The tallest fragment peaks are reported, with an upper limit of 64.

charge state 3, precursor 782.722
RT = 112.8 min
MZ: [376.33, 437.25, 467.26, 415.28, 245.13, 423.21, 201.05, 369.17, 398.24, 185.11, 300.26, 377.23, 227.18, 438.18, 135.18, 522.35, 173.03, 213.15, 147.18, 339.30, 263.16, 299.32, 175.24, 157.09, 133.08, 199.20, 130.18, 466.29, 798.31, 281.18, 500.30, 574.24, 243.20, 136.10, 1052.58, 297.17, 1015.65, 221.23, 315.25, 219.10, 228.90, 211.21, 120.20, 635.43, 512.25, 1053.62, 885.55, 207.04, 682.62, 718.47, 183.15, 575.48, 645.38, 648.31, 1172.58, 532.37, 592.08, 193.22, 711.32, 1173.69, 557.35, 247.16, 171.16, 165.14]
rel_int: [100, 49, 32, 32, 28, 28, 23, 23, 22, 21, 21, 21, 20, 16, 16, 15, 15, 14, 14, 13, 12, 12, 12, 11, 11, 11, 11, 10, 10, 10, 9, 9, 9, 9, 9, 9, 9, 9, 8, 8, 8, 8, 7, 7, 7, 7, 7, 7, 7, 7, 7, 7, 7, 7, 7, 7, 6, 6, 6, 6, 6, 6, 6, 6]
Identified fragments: 147.18 [y1] | 423.21 [y3] | 522.35 [y4] | 635.43 [y5] | 798.31 [y6] | 885.55 [y7] | 1172.58 [y10] | 185.11 [b2] | 300.26 [b3] | 500.30 [b5] | 718.47 [b7] | 130.18 [y1-NH3] | 157.09 [a2] | 120.20 [imm(F)] | 1173.69 [y10 M+1]
Proposed sequence: LADEAFALGGQTSAESYLVFEK
Chance of being right: 0.99
Mods: none
Monoisotopic mass: 2345.1427 Da
Matched intensity: 21%
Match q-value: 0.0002
Protein: Biotin-dependent acyl-coenzyme A carboxylase alpha3 subunit (accA3, I7G6G9)
Neutral mass: 2345.144 Da
Residues the ladder does not order: L1-A2, E4-A5, F6-A7, L8-T12, S13-E15, F20-E21

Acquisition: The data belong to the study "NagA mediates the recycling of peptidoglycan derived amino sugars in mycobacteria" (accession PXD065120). The material is from Mycolicibacterium smegmatis. Experimental condition: material: whole cells; medium: Middlebrook 7H9; time: mid-exponential phase (OD600 0.8); genotype: wild type. Digestion was done with trypsin. Source instrument: Orbitrap Fusion. Fragment m/z values are accurate only to about 0.5.